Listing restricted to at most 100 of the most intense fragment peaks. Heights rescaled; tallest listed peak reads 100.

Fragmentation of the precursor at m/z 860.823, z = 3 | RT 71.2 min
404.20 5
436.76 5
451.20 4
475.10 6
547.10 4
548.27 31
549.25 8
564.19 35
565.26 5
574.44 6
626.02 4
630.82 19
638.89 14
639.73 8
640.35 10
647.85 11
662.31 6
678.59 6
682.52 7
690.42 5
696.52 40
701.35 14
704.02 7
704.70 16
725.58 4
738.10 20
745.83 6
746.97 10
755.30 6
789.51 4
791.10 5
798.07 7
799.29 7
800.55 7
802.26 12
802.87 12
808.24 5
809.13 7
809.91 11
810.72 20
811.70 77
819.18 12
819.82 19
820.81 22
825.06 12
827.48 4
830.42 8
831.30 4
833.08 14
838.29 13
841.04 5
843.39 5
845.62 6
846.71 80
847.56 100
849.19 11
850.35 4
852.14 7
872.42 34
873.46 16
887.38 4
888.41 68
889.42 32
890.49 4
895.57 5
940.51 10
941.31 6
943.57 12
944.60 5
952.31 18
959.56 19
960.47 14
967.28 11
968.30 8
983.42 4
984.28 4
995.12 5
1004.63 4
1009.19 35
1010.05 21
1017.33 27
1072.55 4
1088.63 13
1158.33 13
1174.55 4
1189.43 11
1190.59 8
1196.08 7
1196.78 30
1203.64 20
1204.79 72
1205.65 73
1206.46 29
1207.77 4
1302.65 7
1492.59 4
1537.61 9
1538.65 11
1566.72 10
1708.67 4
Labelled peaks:
ion	m/z
y1	451.20
y2	564.19
y5	888.41
y6	959.56
y7	1088.63
y8	1189.43
y9	1302.65
y14++	940.51
b1	404.20
b2	475.10
b4	701.35
b5	830.42
b6	967.28
b9++	640.35
b10++	696.52
b11	1492.59
b11++	746.97
b12++	811.70
b13++	846.71
b14++	895.57
b15++	952.31
b16++	1009.19
b9-H2O++	630.82
b11-H2O++	738.10
a5 or b12-H2O++	802.26
y2 13C	565.26
b5 13C	831.30
y5 13C	889.42
y6 13C	960.47
b6 13C	968.30
y8 13C	1190.59
Rank 1: [TMTpro]-VAPEEHPTLLTEAPLNP[Oxidation]K[TMTpro]
Confidence: favoured
Other contenders: [TMTpro]-VAPEEHPTLLTEAP[Oxidation]LNPK[TMTpro], outside chance

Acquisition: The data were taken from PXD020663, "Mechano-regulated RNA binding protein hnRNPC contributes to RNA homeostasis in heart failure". Species sampled: Homo sapiens. The digest was prepared with trypsin. The mass spectrometer used was Orbitrap Fusion Lumos, with CID as the fragmentation method. Fragment tolerance: 0.5 m/z.